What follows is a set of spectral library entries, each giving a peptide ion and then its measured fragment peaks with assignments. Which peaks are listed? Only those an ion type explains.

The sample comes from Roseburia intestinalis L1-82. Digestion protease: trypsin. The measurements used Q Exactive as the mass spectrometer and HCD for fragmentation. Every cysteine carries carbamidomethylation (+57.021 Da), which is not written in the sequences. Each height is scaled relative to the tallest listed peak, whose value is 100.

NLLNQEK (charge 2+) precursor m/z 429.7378
84.0448=7(immonium E-H2O) 84.0813=20(immonium K-NH3) 86.0969=87(immonium L/I) 87.0557=14(a1) 101.0713=7(immonium Q) 102.0553=6(immonium E) 129.1022=17(y1-H2O) 130.0863=6(y1-NH3)
147.1126=10(y1) 199.1803=5(internal-LL-CO) 200.1392=100(a2) 211.1074=1(b2-NH3) 227.1747=1(internal-LL) 228.1340=18(b2) 243.1084=6(internal-NQ) 258.1081=3(internal-QE)
258.1445=5(y2-H2O) 276.1555=7(y2) 323.2066=1(b3-H2O) 341.2170=5(b3) 356.1924=3(internal-LNQ) 372.1512=3(internal-NQE) 386.2033=4(y3-H2O) 387.1868=9(y3-NH3)
404.2136=6(y3) 485.2353=1(internal-LNQE) 501.2292=5(y4-NH3) 518.2563=21(y4) 614.3141=3(y5-NH3) 631.3399=35(y5) 744.4242=1(y6)
Confidence: almost certain, 99%

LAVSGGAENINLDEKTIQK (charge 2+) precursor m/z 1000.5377
143.1176=4(internal-AV-CO) 147.1126=12(y1) 157.1334=33(a2) 171.1126=5(internal-AV) 185.1283=100(b2) 187.1075=17(internal-VS) 201.0872=5(internal-AE) 202.0821=12(internal-SGG)
228.1342=10(internal-NI) 242.1496=7(internal-IQ) 244.0928=5(internal-EN) 257.1606=26(y2-H2O) 258.1446=59(y2-NH3) 273.1191=17(internal-SGGA) 275.1711=39(y2) 284.1966=23(b3)
315.1298=6(internal-AEN) 315.1656=7(internal-AVSG) 343.1972=5(internal-TIQ) 353.2184=7(b4-H2O) 371.2291=10(b4) 388.2551=18(y3) 457.2765=5(a6) 467.2613=4(b6-H2O)
471.2921=5(y4-H2O) 472.2042=7(internal-NLDE) 485.2718=5(b6) 489.3032=35(y4) 528.3130=5(a7) 556.3087=7(b7) 617.3983=23(y5) 658.3625=5(y11++)
667.3395=4(b8-H2O) 685.3512=7(b8) 728.4280=6(y6-H2O) 746.4406=31(y6) 786.9117=5(y14++) 799.3923=12(b9) 815.4281=11(y15++) 843.4549=4(y7-H2O)
850.4289=5(y16-NH3++) 858.9419=25(y16++) 861.4670=25(y7) 908.4774=16(y17++) 912.4791=11(b10) 974.5519=16(y8) 991.5277=4(precursor-H2O++) 992.0280=9(precursor-NH3++)
1071.5729=14(y9-NH3) 1088.5946=57(y9) 1201.6783=19(y10) 1298.6893=7(y11-NH3) 1315.7227=28(y11) 1426.7407=5(y12-H2O) 1427.7415=9(y12-NH3) 1444.7611=24(y12)
1515.7944=11(y13) 1572.8219=15(y14) 1612.8250=10(b16) 1629.8451=22(y15) 1699.8627=6(y16-NH3) 1700.8617=8(y16-NH3 M+1) 1716.8763=30(y16) 1725.9072=4(b17)
1815.9550=4(y17)
Confidence: almost certain, 99%